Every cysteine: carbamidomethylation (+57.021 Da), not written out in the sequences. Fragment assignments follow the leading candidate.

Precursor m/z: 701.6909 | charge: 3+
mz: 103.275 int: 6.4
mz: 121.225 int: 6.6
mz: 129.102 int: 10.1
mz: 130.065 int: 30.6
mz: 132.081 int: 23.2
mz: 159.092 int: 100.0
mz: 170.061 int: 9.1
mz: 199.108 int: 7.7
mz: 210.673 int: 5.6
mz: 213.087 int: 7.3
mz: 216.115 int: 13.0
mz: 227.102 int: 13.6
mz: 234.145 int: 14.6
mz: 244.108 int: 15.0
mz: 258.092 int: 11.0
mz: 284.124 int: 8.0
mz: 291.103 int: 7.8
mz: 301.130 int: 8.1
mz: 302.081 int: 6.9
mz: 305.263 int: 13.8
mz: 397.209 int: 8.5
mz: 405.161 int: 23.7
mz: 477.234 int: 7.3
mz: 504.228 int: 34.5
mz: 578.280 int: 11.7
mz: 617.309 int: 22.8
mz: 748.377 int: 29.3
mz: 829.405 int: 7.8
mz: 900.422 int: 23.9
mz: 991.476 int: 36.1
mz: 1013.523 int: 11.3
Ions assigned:
ion	m/z
y2	234.145
y4	477.234
y5	578.280
y7	748.377
y9	991.476
b5	617.309
b7	829.405
b8	900.422
b9	1013.523
y1-H2O	129.102
int PD	213.087
int GW-CO	216.115
int GW	244.108
int PC	258.092
int PDA	284.124
int GWG	301.130
int PDAL	397.209
int PCF	405.161
int PCFV	504.228
W immonium	159.092
Best match: IPCFVPDALVGWGITNESK
Confidence: almost certain
Lower-ranked matches: -
Elemental formula: C96H147N23O28S; Calculated mass: 2102.0507 Da; Precursor mass error: +0.1 ppm; Explained intensity: 75%; Bonds covered: 9 of 18; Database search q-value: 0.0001; From protein: Nitrous-oxide reductase (nosZ, Q59105); Location: 101-119; Organism: Cupriavidus necator; Precursor neutral mass: 2102.051 Da

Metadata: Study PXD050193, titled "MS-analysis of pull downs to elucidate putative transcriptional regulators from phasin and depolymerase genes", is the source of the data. The sample was prepared from Cupriavidus necator H16. Sample details: strain: Re2058/pCB113 (derived from H16); material: promoter pull-down eluate from crude protein extract; medium: mineral salts medium with canola oil and urea; treatment: promoter DNA pull-down. Proteolytic enzyme: trypsin. Mass spectrometer: Q Exactive HF. Fragment m/z values are singly charged equivalents where a charge could be assigned, and as recorded otherwise.